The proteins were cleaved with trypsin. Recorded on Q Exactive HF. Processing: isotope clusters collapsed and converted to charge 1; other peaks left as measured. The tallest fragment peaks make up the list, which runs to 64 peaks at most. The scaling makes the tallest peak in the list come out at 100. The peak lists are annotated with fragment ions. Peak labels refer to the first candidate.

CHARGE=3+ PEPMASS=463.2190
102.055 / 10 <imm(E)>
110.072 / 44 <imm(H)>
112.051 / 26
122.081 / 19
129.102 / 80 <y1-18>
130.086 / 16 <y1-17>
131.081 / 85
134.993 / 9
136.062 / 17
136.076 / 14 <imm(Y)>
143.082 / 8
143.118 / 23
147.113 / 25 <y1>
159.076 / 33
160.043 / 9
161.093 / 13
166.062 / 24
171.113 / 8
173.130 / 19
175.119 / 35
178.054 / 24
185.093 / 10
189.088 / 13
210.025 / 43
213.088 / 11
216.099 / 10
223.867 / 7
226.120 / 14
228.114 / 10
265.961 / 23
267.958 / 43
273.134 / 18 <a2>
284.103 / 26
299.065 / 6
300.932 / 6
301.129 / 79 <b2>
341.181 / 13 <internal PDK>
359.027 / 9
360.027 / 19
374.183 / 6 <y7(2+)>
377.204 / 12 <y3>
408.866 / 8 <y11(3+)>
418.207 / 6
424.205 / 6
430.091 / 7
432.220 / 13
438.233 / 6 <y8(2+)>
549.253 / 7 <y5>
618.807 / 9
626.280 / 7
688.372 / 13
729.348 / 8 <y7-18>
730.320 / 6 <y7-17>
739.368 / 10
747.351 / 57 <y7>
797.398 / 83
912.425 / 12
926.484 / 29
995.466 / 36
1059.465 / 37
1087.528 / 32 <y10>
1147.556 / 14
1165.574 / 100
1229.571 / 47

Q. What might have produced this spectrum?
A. YHPDKPTGDTEK 0.99